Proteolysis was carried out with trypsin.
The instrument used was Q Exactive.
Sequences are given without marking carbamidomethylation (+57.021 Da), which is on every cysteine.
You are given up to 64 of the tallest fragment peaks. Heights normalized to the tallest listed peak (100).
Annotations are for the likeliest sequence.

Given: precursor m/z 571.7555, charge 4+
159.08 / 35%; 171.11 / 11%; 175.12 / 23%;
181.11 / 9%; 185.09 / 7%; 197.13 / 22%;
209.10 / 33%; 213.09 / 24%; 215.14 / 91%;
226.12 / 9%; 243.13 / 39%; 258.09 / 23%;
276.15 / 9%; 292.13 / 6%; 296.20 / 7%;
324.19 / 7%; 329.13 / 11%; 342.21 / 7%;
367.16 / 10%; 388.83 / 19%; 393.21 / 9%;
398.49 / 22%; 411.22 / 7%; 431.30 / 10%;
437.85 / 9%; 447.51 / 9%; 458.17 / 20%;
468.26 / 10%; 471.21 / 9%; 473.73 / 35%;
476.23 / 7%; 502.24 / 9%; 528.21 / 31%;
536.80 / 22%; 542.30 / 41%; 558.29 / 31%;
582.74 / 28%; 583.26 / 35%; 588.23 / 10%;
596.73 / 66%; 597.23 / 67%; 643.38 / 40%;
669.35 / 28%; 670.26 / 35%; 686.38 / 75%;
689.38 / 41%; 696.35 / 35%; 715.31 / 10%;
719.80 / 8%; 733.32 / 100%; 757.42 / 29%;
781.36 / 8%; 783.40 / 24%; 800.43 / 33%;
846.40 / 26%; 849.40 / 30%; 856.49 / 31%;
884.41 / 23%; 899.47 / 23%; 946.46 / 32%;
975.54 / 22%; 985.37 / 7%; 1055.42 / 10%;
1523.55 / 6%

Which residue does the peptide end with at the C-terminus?
Lysine, symbol K.

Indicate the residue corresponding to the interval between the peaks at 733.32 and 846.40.
The distance between the peaks is 113.08, which fits the residue mass of leucine or isoleucine (L/I), 113.08.

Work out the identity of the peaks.
733.32 -> y6+, 597.23 -> b10++ isotope, 596.73 -> b10++, 670.26 -> b11++, 209.10 -> b2+, 528.21 -> b9++, 846.40 -> y7+, 458.17 -> int. PCAE, 329.13 -> b5++, 367.16 -> y6++, 588.23 -> b10-NH3++, 1055.42 -> b9+, 715.31 -> y6-H2O+, 276.15 -> y2+, 181.11 -> a2+, 719.80 -> b12++, 476.23 -> y4+

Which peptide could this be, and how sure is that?
1. HACCKDEPGHFVLPCAEEK (prob. 99%)

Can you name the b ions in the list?
b2, b5, b9, b10, b11 and b12.

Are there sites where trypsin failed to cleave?
Cleavage was missed after K5, for a total of 1.